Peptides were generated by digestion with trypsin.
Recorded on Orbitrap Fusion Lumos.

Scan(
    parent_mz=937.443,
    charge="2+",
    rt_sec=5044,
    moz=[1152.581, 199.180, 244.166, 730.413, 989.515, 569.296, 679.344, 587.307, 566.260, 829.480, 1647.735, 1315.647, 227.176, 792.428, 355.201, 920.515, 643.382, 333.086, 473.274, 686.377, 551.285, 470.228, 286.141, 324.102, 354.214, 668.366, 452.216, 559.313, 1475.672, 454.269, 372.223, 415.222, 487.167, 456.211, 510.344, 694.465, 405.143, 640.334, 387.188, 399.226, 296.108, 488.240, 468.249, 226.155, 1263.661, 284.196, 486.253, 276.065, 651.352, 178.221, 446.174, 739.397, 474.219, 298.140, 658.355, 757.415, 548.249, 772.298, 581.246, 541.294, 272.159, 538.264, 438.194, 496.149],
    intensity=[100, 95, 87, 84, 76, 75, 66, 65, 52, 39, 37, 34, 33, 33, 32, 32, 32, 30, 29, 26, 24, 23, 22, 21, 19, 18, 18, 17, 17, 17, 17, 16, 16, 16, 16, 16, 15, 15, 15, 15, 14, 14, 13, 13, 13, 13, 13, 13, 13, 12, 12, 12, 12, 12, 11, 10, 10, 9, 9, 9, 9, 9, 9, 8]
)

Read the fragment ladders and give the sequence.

The precursor has m/z 937.443 and charge 2+, which gives a neutral mass of 1872.871 Da.

From a start of water plus a proton (19.018), the y ions read from the C-terminal end:
y2 244.166: +225.148 = a gap that fits K + P (order open)
y3 372.223: +128.057 = Q
y4 473.274: +101.051 = T
y6 643.382: +170.108 = a gap that fits A + V, or G + L/I (order open)
y7 730.413: +87.031 = S
y8 829.480: +99.067 = V
y9 989.515: +160.035 = C(+57.02)
y10 1152.581: +163.066 = Y
y11 1315.647: +163.066 = Y
y12 1475.672: +160.025 = C(+57.02)
y14 1647.735: +172.063 = a gap that fits D + G (order open)
Gap from the last y ion to MH+: 226.14 = a stretch of undetermined residues

b series, reading in from the N-terminus, initial value a proton (1.007):
b2 227.176: +226.169 = a gap consistent with L/I + L/I
b3 284.196: +57.020 = G
b4 399.226: +115.030 = D

These steps get as far as (226.169 Da)GDC[+57.0215]YYC[+57.0215]VS(170.108 Da)TQ(225.148 Da), leaving the gaps open.

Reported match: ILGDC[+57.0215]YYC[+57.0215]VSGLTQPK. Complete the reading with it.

IL accounts for the 226.169 gap (calc. 226.168).
GL accounts for the 170.108 gap (calc. 170.106).
PK accounts for the 225.148 gap (calc. 225.148).
Its calculated mass is 1872.875 Da, and the precursor gives 1872.871.

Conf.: 99%
Annotated peaks:
199.180	a2
226.155	y2-H2O
227.176	b2
244.166	y2
276.065	internal-DC[+57.0215]
284.196	b3
286.141	internal-LGD
296.108	internal-C[+57.0215]Y-CO
324.102	internal-C[+57.0215]Y
333.086	internal-GDC[+57.0215]
354.214	y3-H2O
355.201	y3-NH3
372.223	y3
399.226	b4
446.174	internal-LGDC[+57.0215]
473.274	y4
486.253	y9-H2O++
487.167	internal-C[+57.0215]YY
496.149	internal-GDC[+57.0215]Y
643.382	y6
730.413	y7
829.480	y8
989.515	y9
1152.581	y10
1315.647	y11
1475.672	y12
1647.735	y14